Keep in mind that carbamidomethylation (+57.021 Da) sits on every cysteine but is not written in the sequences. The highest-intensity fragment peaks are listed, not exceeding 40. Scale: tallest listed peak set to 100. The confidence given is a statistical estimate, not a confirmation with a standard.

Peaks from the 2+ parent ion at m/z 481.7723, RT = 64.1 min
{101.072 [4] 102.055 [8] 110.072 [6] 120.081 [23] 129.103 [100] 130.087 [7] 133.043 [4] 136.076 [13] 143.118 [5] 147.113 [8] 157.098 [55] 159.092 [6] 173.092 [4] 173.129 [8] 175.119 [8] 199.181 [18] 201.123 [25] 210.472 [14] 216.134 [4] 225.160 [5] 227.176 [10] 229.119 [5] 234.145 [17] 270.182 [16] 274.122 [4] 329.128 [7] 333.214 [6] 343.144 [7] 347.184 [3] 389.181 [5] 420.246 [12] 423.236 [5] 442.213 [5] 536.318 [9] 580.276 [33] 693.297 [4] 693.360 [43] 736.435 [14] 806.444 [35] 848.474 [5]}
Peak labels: 147.113 y1 +K | 234.145 y2 +S | 333.214 y3 +V | 420.246 y4 +S | 580.276 y5 +C | 693.360 y6 +L | 347.184 y6^2 | 806.444 y7 +L | 157.098 b1 +[Carbamyl]-I | 270.182 b2 +L | 130.087 y1-17 | 216.134 y2-18 | 129.103 a1 | 199.181 LL-28 internal | 227.176 LL internal | 274.122 LC internal | 133.043 immonium C(cam)
Peptide call: [Carbamyl]-ILLCSVSK (90%)
Formula: C41H75N11O13S
Theoretical neutral mass: 961.5267 Da
Mass error: +3.5 ppm
Matched intensity: 65%
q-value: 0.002

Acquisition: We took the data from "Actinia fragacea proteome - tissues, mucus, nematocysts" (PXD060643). The sample material stems from Actinia fragacea. Sample conditions: extract: SDT buffer protein extract, trypsin digest. enzyme=trypsin. The peptide ions were fragmented by HCD; the mass spectrometer was Q Exactive HF.